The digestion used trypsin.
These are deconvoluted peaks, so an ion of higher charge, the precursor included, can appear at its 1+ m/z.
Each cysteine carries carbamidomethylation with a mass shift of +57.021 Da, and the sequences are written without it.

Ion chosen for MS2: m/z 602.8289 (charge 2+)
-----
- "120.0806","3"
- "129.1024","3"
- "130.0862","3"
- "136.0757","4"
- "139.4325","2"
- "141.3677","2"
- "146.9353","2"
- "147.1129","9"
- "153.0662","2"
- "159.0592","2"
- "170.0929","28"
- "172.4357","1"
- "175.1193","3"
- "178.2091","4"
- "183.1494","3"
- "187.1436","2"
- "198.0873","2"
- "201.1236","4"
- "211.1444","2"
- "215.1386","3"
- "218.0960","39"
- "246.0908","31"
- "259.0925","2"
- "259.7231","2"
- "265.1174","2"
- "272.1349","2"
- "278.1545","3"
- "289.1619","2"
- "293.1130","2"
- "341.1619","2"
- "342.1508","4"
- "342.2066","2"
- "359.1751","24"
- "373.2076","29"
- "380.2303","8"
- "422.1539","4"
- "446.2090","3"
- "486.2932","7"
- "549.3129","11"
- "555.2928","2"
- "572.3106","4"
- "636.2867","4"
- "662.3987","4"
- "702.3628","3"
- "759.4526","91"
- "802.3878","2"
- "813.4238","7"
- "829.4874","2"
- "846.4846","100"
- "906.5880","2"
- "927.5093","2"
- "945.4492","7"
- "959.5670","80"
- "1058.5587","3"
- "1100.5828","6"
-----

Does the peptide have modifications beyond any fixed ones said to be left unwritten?
Negative.

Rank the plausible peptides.
NMLSPIFLNR [99%]

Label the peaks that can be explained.
846.4846 (y7); 759.4526 (y6); 959.5670 (y8); 218.0960 (a2); 246.0908 (b2); 359.1751 (b3); 549.3129 (y4); 380.2303 (y6 2+); 662.3987 (y5); 201.1236 (int(LS)); 342.1508 (b3-NH3); 183.1494 (int(PI-CO)); 120.0806 (immonium F); 175.1193 (y1); 446.2090 (b4); 289.1619 (y2); 341.1619 (b3-H2O); 211.1444 (int(PI)); 272.1349 (y2-NH3)

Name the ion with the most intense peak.
The ion observed at m/z 846.4846 is y7. It represents the last 7 residues (SPIFLNR), charge 1+.